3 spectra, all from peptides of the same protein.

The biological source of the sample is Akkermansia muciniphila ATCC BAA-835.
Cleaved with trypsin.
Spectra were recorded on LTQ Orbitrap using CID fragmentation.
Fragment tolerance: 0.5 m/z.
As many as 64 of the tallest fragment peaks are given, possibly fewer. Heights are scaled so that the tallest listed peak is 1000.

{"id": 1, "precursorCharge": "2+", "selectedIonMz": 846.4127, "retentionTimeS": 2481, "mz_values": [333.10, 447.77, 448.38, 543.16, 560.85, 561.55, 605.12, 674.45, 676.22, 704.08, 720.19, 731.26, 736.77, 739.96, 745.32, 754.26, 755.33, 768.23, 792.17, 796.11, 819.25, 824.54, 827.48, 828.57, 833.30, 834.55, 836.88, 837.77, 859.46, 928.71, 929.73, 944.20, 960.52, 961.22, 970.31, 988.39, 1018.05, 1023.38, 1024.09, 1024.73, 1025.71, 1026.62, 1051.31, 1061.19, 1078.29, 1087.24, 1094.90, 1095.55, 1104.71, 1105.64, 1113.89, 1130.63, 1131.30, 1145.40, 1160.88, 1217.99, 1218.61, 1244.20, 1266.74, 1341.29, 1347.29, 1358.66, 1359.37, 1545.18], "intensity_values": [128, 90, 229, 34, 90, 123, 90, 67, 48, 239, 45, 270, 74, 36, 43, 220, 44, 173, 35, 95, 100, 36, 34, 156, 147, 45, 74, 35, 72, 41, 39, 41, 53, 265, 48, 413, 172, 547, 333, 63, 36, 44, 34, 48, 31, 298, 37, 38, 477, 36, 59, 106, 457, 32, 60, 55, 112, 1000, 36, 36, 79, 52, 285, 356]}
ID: IAC[Carbamidomethyl]EMVEQGLIDWK
Assignment confidence: high
Peak assignments:
333.10 y2
447.77 y3
560.85 y4
731.26 y6
859.46 y7
988.39 y8
1087.24 y9
1218.61 y10
754.26 y12²⁺
605.12 b5
704.08 b6
833.30 b7
961.22 b8
1018.05 b9
1131.30 b10
1244.20 b11
1359.37 b12
543.16 y4-H2O
970.31 y8-H2O
944.20 b8-NH3
1341.29 b12-H2O
676.22 a6

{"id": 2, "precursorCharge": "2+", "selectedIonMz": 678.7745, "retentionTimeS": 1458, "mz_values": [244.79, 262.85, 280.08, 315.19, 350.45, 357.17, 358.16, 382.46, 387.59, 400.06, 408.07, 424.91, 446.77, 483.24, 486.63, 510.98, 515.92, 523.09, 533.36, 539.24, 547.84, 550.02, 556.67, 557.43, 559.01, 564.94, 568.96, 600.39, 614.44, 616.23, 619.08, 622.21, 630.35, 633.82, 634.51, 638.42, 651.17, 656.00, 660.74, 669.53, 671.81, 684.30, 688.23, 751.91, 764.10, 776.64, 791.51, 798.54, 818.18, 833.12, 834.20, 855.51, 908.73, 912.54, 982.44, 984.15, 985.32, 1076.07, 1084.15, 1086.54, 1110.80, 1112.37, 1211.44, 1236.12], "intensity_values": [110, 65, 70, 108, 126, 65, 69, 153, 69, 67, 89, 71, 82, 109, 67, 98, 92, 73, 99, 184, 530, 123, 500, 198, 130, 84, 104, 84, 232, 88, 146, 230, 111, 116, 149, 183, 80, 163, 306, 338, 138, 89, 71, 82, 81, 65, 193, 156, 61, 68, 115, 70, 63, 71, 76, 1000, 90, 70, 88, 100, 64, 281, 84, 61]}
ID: LMQWC[Carbamidomethyl]DDC[Carbamidomethyl]TK
Assignment confidence: high
Peak assignments:
408.07 y3
523.09 y4
984.15 y7
1112.37 y8
556.67 y8²⁺
622.21 y9²⁺
244.79 b2
559.01 b4
834.20 b6
547.84 y8-H2O²⁺
669.53 prec-H2O²⁺
985.32 y7 M+1

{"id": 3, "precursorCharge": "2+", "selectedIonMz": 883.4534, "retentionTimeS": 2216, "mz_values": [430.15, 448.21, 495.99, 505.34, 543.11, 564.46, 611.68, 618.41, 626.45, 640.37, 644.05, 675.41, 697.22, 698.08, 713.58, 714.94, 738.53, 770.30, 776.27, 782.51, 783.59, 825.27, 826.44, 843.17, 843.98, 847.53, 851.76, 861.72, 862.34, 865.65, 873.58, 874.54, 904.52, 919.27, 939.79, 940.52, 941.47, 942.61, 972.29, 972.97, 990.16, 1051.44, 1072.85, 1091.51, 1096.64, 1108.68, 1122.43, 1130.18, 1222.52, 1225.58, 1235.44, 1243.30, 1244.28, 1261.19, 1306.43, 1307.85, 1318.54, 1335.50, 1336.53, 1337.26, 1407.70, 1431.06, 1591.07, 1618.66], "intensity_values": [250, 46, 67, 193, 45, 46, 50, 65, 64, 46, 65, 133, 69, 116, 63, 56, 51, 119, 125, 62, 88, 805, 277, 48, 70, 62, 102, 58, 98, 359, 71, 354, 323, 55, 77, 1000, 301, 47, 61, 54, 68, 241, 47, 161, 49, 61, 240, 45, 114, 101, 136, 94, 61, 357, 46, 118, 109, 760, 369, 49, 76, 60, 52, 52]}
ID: QTETAIAFGATGIGLC[Carbamidomethyl]R
Assignment confidence: high
Peak assignments:
448.21 y3
505.34 y4
675.41 y6
776.27 y7
847.53 y8
904.52 y9
1051.44 y10
1122.43 y11
1235.44 y12
1407.70 y14
644.05 b6
862.34 b8
919.27 b9
1091.51 b11
1318.54 b14
430.15 y3-H2O
697.22 b7-H2O
698.08 b7-NH3
972.29 b10-H2O
874.54 prec-H2O²⁺

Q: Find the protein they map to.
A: Pyruvate, phosphate dikinase (Amuc_1974, B2UNS1).

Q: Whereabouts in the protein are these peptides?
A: IACEMVEQGLIDWK (373-386), LMQWCDDCTK (564-573), QTETAIAFGATGIGLCR (585-601).

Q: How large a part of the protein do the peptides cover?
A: The peptides include 41 of the 914 residues of the protein (4%).